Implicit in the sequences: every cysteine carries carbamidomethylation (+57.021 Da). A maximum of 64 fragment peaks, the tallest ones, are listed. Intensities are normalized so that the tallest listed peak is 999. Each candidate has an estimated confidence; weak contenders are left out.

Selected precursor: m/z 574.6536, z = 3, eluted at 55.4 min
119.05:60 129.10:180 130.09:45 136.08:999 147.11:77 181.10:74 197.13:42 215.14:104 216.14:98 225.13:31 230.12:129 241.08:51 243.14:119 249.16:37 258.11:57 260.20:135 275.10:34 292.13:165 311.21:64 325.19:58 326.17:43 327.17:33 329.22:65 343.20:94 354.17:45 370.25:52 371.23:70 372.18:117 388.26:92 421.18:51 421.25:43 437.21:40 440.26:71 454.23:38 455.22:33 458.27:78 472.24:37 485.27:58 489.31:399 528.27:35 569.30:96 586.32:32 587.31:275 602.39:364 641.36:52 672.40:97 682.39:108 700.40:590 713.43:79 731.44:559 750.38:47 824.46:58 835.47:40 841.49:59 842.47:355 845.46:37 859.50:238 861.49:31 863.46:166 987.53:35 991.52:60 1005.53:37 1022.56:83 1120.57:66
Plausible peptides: {"SKLQ[Deamidated]EIYQELTQLK": 0.99}
PTMs: deamidation on Q4
Theoretical neutral mass: 1720.9247 Da
Precursor error: +8.3 ppm
Neutral mass: 1720.939 Da
Peaks accounted for:
y1-H2O 129.10
y1-NH3 130.09
immonium Y 136.08
y1 147.11
int. LT-H2O 197.13
int. LT 215.14
b2 216.14
int. TQ 230.12
int. LQ[Deamidated] 243.14
int. QE 258.11
y2 260.20
int. YQ 292.13
b3-H2O 311.21
int. LTQ-H2O 325.19
b3 329.22
int. LTQ 343.20
int. LQ[Deamidated]E-H2O 354.17
y3-H2O 370.25
y3-NH3 371.23
int. LQ[Deamidated]E 372.18
y3 388.26
int. YQE 421.18
y7-H2O++ 421.25
b4-H2O 440.26
b4 458.27
int. LQ[Deamidated]EI 485.27
y4 489.31
b5-H2O 569.30
b5 587.31
y5 602.39
a6 672.40
b6-H2O 682.39
b6 700.40
y6-H2O 713.43
y6 731.44
a7 835.47
y7-H2O 841.49
y7-NH3 842.47
y7 859.50
b7 863.46
b8 991.52
y8-NH3 1005.53
y8 1022.56
b9 1120.57

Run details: Biological source: Homo sapiens. Digestion protease: trypsin. The peptide ions were fragmented by HCD.